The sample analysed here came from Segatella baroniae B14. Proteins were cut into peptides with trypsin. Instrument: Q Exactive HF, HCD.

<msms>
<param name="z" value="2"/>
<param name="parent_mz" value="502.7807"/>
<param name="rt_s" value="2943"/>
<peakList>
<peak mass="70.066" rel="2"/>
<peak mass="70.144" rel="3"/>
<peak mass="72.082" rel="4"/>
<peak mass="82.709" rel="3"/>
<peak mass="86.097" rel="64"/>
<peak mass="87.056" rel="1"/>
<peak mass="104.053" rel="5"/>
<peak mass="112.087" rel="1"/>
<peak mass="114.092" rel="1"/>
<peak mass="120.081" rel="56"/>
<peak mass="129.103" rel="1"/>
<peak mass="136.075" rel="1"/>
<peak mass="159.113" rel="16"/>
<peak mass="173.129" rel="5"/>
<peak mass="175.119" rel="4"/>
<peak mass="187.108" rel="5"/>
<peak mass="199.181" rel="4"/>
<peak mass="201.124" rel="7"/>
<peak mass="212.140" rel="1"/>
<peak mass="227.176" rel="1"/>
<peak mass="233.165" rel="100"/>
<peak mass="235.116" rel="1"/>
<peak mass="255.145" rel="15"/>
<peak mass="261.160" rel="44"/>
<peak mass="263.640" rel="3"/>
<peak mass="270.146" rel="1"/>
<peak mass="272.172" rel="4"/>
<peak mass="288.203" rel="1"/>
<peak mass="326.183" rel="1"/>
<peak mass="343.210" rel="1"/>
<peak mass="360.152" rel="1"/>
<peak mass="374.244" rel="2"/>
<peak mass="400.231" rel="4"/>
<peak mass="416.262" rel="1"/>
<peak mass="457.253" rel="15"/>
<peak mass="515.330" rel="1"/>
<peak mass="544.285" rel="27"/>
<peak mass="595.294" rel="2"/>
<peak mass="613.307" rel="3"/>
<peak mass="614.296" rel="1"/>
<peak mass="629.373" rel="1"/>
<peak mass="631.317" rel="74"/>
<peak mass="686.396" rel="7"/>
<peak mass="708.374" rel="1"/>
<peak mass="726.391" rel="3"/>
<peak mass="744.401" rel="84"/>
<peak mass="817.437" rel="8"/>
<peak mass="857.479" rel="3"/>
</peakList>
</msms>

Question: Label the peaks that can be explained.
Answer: 175.12 y1, 272.17 y2, 343.21 y3, 400.23 y4, 457.25 y5, 544.29 y6, 631.32 y7, 744.40 y8, 857.48 y9, 261.16 b2, 374.24 b3, 255.15 y2-NH3, 326.18 y3-NH3, 263.64 y6-H2O^2, 613.31 y7-H2O, 614.30 y7-NH3, 726.39 y8-H2O, 233.17 a2, 173.13 IS-CO internal, 199.18 II-CO internal, 201.12 IS internal, 227.18 II internal, 70.07 imm P, 86.10 imm L/I, 112.09 imm R-NH3, 120.08 imm F

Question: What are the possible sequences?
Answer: FIISSGGAPR, near certain
Probable second peptide in the scan: SVMGNVQLR (2+, m/z 502.27): 187.11 b2, 288.20 y2, 416.26 y3, 515.33 y4, 629.37 y5, 686.40 y6, 817.44 y7